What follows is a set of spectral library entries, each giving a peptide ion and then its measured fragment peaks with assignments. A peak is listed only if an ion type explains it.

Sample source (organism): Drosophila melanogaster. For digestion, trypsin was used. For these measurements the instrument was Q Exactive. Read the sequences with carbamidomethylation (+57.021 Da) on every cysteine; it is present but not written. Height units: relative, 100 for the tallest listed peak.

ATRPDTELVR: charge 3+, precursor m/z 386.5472
102.056	27	imm E
112.088	11	imm R-NH3
145.097	13	a2
157.108	3	y1-H2O
158.092	12	y1-NH3
173.092	5	b2
175.119	100	y1
257.161	13	y2-NH3
274.188	35	y2
329.191	5	b3
369.190	13	internal RPD
470.235	6	internal TRPD
493.273	17	y8++
498.300	5	y4-H2O
516.314	19	y4
534.793	7	y9-H2O++
541.275	45	b5
543.805	4	y9++
624.305	23	b6-H2O
Conf.: 99%

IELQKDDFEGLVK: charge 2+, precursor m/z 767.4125
101.070	1	imm Q
102.055	1	imm E
120.081	3	imm F
129.103	8	y1-H2O
130.086	5	y1-NH3
147.113	10	y1
215.139	9	a2
228.171	1	y2-H2O
242.150	6	internal LQ
243.134	24	b2
246.181	6	y2
356.218	3	b3
416.286	5	y4
484.277	2	b4
525.772	1	y9++
545.331	1	y5
589.805	1	y10++
692.396	3	y6
701.868	2	y12-H2O++
807.424	4	y7
904.436	2	y8-H2O
922.454	12	y8
1050.551	11	y9
1160.583	8	y10-H2O
1175.560	3	b10
1178.611	5	y10
1288.639	1	b11
1291.690	32	y11
1387.696	1	b12
1420.731	9	y12
1533.815	100	parent
Conf.: 99%

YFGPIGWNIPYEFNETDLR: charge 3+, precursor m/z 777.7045
120.081	26	imm F
136.076	14	imm Y
155.082	1	internal GP
158.092	2	y1-NH3
175.120	13	y1
233.129	22	internal PY-CO
261.123	16	internal PY
268.167	3	internal GPI
283.144	10	a2
288.203	44	y2
358.151	8	internal GWN
390.167	14	internal PYE
403.230	4	y3
471.234	2	internal IGWN
504.278	13	y4
511.265	2	internal WNIP
550.300	4	a5
578.296	5	b5
633.319	10	y5
633.787	1	y10-NH3++
635.323	6	b6
747.362	24	y6
793.402	2	a7
821.395	4	b7
894.431	38	y7
918.415	9	b8-NH3
935.441	13	b8
1005.467	4	y8-H2O
1006.454	2	y8-NH3
1023.480	26	y8
1031.491	6	b9-NH3
1048.526	9	b9
1186.538	19	y9
1266.554	4	y10-NH3
1283.592	100	y10
Conf.: 99%